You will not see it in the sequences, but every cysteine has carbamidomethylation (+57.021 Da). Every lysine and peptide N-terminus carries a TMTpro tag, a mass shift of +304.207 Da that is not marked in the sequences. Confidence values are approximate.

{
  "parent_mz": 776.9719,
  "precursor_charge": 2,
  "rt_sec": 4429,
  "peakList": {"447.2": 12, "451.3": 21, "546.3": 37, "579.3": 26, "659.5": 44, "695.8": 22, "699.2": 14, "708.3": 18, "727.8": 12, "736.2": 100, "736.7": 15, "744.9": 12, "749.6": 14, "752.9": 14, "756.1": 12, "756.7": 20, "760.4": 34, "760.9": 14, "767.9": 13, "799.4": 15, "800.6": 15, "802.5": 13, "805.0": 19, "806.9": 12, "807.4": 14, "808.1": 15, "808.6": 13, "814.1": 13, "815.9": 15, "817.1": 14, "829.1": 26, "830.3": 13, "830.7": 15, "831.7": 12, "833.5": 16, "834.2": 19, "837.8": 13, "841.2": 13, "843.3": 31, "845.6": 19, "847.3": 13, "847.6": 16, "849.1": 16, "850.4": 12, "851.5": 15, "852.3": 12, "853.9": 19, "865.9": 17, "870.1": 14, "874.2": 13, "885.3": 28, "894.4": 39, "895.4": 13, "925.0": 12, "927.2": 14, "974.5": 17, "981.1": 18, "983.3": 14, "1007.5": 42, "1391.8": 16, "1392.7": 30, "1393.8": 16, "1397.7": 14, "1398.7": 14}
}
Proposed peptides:
  AAVLWEQK [confident, 99%]
Modified residues: only the fixed ones; Chemical formula: C60[13C]14H119N13[15N]4O18; Theoretical neutral mass: 1551.9270 Da; Mass error: +1.4 ppm; Share of listed intensity explained: 25%; Order taken from the database: A1-A2
Peak identities: 447.2 = b2+, 451.3 = y1+, 546.3 = b3+, 579.3 = y2+, 659.5 = b4+, 708.3 = y3+, 767.9 = parent-H2O++, 845.6 = b5+, 894.4 = y4+, 895.4 = y4+ M+1, 974.5 = b6+, 1007.5 = y5+

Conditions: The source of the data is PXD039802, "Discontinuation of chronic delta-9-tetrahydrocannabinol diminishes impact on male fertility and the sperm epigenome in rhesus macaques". Species sampled: Macaca mulatta. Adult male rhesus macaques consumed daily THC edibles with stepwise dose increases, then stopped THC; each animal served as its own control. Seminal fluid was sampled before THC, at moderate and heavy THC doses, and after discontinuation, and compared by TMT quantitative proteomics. Recorded for this sample: run type: fraction series; material: seminal fluid; mixed conditions: pre-THC, moderate THC, heavy THC and post-discontinuation samples plus pooled reference. Peptides were generated by digestion with trypsin. The data come from Orbitrap Fusion. Expect fragment mass errors of up to 0.5 m/z.